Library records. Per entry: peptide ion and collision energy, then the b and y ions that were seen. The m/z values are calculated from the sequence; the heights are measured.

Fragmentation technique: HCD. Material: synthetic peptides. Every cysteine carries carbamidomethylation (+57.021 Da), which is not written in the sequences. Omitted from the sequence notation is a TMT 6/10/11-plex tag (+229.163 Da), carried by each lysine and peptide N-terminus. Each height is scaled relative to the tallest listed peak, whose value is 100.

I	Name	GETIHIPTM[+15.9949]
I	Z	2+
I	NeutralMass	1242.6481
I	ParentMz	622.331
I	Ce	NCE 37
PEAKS
* 166.053 -> 22 <y1>
* 267.101 -> 26 <y2>
* 364.154 -> 40 <y3>
* 384.216 -> 22 <b5²⁺>
* 416.234 -> 6 <b2>
* 440.758 -> 3 <b6²⁺>
* 477.238 -> 3 <y4>
* 489.285 -> 5 <b7²⁺>
* 517.282 -> 32 <b3>
* 630.366 -> 100 <b4>
* 767.425 -> 84 <b5>
* 880.509 -> 10 <b6>
END

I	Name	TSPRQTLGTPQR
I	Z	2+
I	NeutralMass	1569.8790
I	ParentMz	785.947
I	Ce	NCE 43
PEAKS
* 175.119 -> 100 <y1>
* 331.218 -> 35 <b1>
* 400.230 -> 28 <y3>
* 418.250 -> 25 <b2>
* 501.278 -> 4 <y4>
* 558.299 -> 8 <y5>
* 577.325 -> 14 <y10²⁺>
* 586.335 -> 8 <b9²⁺>
* 620.841 -> 5 <y11²⁺>
* 671.404 -> 13 <b4>
* 698.891 -> 13 <b11²⁺>
* 772.431 -> 7 <y7>
* 900.490 -> 11 <y8>
* 1153.644 -> 5 <y10>
* 1171.663 -> 8 <b9>
END

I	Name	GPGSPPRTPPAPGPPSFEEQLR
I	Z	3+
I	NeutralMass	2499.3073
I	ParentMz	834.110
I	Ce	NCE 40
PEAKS
* 175.119 -> 65 <y1>
* 287.192 -> 42 <b1>
* 288.203 -> 12 <y2>
* 384.244 -> 3 <b2>
* 411.211 -> 4 <y6²⁺>
* 416.262 -> 29 <y3>
* 439.756 -> 29 <b7²⁺>
* 441.266 -> 22 <b3>
* 490.280 -> 6 <b8²⁺>
* 503.254 -> 6 <y8²⁺>
* 528.298 -> 100 <b4>
* 538.806 -> 3 <b9²⁺>
* 545.304 -> 31 <y4>
* 551.780 -> 21 <y9²⁺>
* 587.333 -> 9 <b10²⁺>
* 622.851 -> 33 <b11²⁺>
* 628.817 -> 5 <y11²⁺>
* 671.377 -> 5 <b12²⁺>
* 674.347 -> 7 <y5>
* 699.888 -> 46 <b13²⁺>
* 748.415 -> 4 <b14²⁺>
* 761.388 -> 12 <y14²⁺>
* 821.415 -> 12 <y6>
* 840.457 -> 7 <b16²⁺>
* 878.505 -> 3 <b7>
* 908.447 -> 14 <y7>
* 913.991 -> 3 <b17²⁺>
* 938.489 -> 2 <y17²⁺>
* 978.512 -> 12 <b18²⁺>
* 987.016 -> 6 <y18²⁺>
* 1005.500 -> 38 <y8>
* 1030.532 -> 3 <y19²⁺>
* 1043.034 -> 4 <b19²⁺>
* 1102.553 -> 20 <y9>
* 1107.569 -> 11 <y21²⁺>
* 1159.574 -> 22 <y10>
* 1163.605 -> 8 <b21²⁺>
* 1244.695 -> 10 <b11>
* 1256.627 -> 55 <y11>
* 1327.664 -> 12 <y12>
* 1398.769 -> 4 <b13>
* 1424.717 -> 22 <y13>
* 1521.770 -> 33 <y14>
* 1622.817 -> 6 <y15>
END

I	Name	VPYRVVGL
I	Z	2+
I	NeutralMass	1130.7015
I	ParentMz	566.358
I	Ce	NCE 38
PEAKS
* 132.102 -> 6 <y1>
* 189.123 -> 15 <y2>
* 288.192 -> 4 <y3>
* 329.239 -> 100 <b1>
* 373.232 -> 35 <b4²⁺>
* 422.766 -> 7 <b5²⁺>
* 426.291 -> 2 <b2>
* 472.300 -> 9 <b6²⁺>
* 500.811 -> 7 <b7²⁺>
* 543.361 -> 5 <y5>
* 589.355 -> 8 <b3>
* 706.425 -> 2 <y6>
* 803.477 -> 86 <y7>
END

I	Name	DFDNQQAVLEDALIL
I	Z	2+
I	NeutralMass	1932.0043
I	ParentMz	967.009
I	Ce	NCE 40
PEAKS
* 245.186 -> 7 <y2>
* 345.197 -> 32 <b1>
* 492.266 -> 52 <b2>
* 607.292 -> 100 <b3>
* 721.335 -> 60 <b4>
* 849.394 -> 73 <b5>
* 977.453 -> 70 <b6>
* 1048.490 -> 91 <b7>
* 1147.558 -> 34 <b8>
* 1504.712 -> 3 <b11>
END

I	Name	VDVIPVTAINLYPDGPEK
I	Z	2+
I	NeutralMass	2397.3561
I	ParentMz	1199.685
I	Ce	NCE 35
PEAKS
* 329.239 -> 10 <b1>
* 376.276 -> 18 <y1>
* 444.266 -> 65 <b2>
* 543.334 -> 82 <b3>
* 602.371 -> 11 <y3>
* 656.418 -> 100 <b4>
* 659.393 -> 100 <y4>
* 753.471 -> 6 <b5>
* 774.419 -> 4 <y5>
* 852.539 -> 12 <b6>
* 871.472 -> 92 <y6>
* 953.587 -> 8 <b7>
* 1024.624 -> 10 <b8>
* 1034.536 -> 22 <y7>
* 1137.708 -> 9 <b9>
* 1147.620 -> 6 <y8>
* 1251.751 -> 11 <b10>
* 1261.663 -> 12 <y9>
* 1364.835 -> 11 <b11>
* 1374.747 -> 4 <y10>
* 1445.784 -> 4 <y11>
* 1527.898 -> 9 <b12>
* 1546.831 -> 4 <y12>
* 1739.978 -> 4 <b14>
* 1742.953 -> 19 <y14>
* 1856.037 -> 2 <y15>
END

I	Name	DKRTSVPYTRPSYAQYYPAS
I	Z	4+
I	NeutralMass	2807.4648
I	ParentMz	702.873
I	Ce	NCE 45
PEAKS
* 106.050 -> 13 <y1>
* 177.087 -> 17 <y2>
* 274.140 -> 100 <y3>
* 345.197 -> 71 <b1>
* 351.731 -> 5 <b2²⁺>
* 414.924 -> 3 <b7³⁺>
* 429.782 -> 11 <b3²⁺>
* 437.203 -> 6 <y4>
* 469.278 -> 5 <b8³⁺>
* 480.306 -> 3 <b4²⁺>
* 502.961 -> 3 <b9³⁺>
* 523.822 -> 10 <b5²⁺>
* 554.995 -> 8 <b10³⁺>
* 573.356 -> 13 <b6²⁺>
* 587.346 -> 3 <b11³⁺>
* 616.356 -> 10 <b12³⁺>
* 621.882 -> 6 <b7²⁺>
* 670.711 -> 14 <b13³⁺>
* 694.390 -> 30 <b14³⁺>
* 702.455 -> 3 <b2>
* 703.414 -> 15 <b8²⁺>
* 737.076 -> 34 <b15³⁺>
* 753.938 -> 10 <b9²⁺>
* 791.430 -> 6 <b16³⁺>
* 831.988 -> 3 <b10²⁺>
* 1041.081 -> 5 <b14²⁺>
* 1145.704 -> 3 <b6>
END

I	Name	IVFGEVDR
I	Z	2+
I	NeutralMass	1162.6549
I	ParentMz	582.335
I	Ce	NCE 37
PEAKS
* 175.119 -> 100 <y1>
* 290.146 -> 4 <y2>
* 343.254 -> 50 <b1>
* 389.214 -> 22 <y3>
* 442.323 -> 37 <b2>
* 518.257 -> 2 <y4>
* 575.278 -> 10 <y5>
* 589.391 -> 16 <b3>
* 646.413 -> 19 <b4>
* 722.347 -> 17 <y6>
* 775.455 -> 43 <b5>
* 821.415 -> 32 <y7>
* 874.524 -> 6 <b6>
* 989.551 -> 24 <b7>
END

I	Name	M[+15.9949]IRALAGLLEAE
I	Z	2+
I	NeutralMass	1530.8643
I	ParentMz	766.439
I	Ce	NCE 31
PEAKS
* 148.060 -> 15 <y1>
* 219.098 -> 22 <y2>
* 348.140 -> 4 <y3>
* 377.206 -> 4 <b1>
* 461.224 -> 4 <y4>
* 479.789 -> 3 <b7²⁺>
* 536.331 -> 19 <b8²⁺>
* 592.873 -> 30 <b9²⁺>
* 657.394 -> 100 <b10²⁺>
* 692.913 -> 50 <b11²⁺>
* 901.549 -> 3 <b6>
* 958.571 -> 2 <b7>
* 1071.655 -> 7 <b8>
* 1155.673 -> 3 <y11>
* 1184.739 -> 6 <b9>
* 1313.781 -> 7 <b10>
END

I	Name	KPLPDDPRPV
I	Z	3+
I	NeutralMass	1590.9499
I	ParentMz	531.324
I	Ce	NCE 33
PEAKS
* 215.139 -> 2 <y2>
* 294.218 -> 5 <b1²⁺>
* 399.286 -> 6 <b3²⁺>
* 468.293 -> 65 <y4>
* 505.326 -> 6 <b5²⁺>
* 562.839 -> 100 <b6²⁺>
* 587.428 -> 3 <b1>
END

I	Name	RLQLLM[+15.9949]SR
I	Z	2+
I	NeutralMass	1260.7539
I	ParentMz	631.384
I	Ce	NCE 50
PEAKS
* 175.119 -> 100 <y1>
* 262.151 -> 30 <y2>
* 370.753 -> 10 <b4²⁺>
* 386.271 -> 30 <b1>
* 427.295 -> 6 <b5²⁺>
* 499.355 -> 31 <b2>
* 627.414 -> 25 <b3>
* 740.498 -> 16 <b4>
* 853.582 -> 3 <b5>
END

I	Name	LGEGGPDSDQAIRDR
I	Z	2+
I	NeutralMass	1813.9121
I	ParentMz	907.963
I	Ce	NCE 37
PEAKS
* 175.119 -> 92 <y1>
* 290.146 -> 15 <y2>
* 343.254 -> 40 <b1>
* 400.276 -> 19 <b2>
* 480.746 -> 7 <y8²⁺>
* 529.318 -> 41 <b3>
* 586.340 -> 19 <b4>
* 643.361 -> 24 <b5>
* 643.808 -> 10 <y12²⁺>
* 740.414 -> 35 <b6>
* 758.427 -> 33 <y6>
* 820.908 -> 97 <b14²⁺>
* 855.441 -> 100 <b7>
* 942.473 -> 24 <b8>
* 960.486 -> 31 <y8>
* 1057.500 -> 78 <b9>
* 1185.558 -> 13 <b10>
* 1256.596 -> 10 <b11>
* 1640.808 -> 31 <b14>
END